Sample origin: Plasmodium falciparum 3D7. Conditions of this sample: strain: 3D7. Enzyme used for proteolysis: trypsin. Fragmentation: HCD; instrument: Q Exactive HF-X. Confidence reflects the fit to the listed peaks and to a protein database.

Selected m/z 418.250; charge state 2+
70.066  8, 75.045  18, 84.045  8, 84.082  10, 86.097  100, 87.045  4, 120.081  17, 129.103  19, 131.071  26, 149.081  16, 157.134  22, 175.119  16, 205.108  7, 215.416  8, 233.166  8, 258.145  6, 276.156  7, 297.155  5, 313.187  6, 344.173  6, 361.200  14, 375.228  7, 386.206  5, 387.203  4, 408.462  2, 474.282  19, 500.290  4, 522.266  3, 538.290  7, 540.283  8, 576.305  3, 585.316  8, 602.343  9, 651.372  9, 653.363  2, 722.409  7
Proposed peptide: LALYVEK (almost certain, 99%)
Modified residues: none; Formula: C40H66N8O11; Intensity explained: 47%; Backbone bonds with an ion: 5 of 6; Protein's organism: Plasmodium falciparum; Neutral mass: 834.485 Da; Order not shown by the fragments: E6-K7
Assigned peaks: 276.156 y(2) | 375.228 y(3) | 538.290 y(4) | 651.372 y(5) | 722.409 y(6) | 129.103 y(1)-H2O | 258.145 y(2)-H2O | 157.134 a(2) | 84.045 imm(E-H2O) | 84.082 imm(K-NH3) | 86.097 imm(L/I)
Probable second peptide in the scan: AGKEPGLQIWR [z=3] - 175.119 y(1) | 361.200 y(2) | 386.206 b(4) | 474.282 y(3) | 540.283 b(6) | 602.343 y(4) | 653.363 b(7)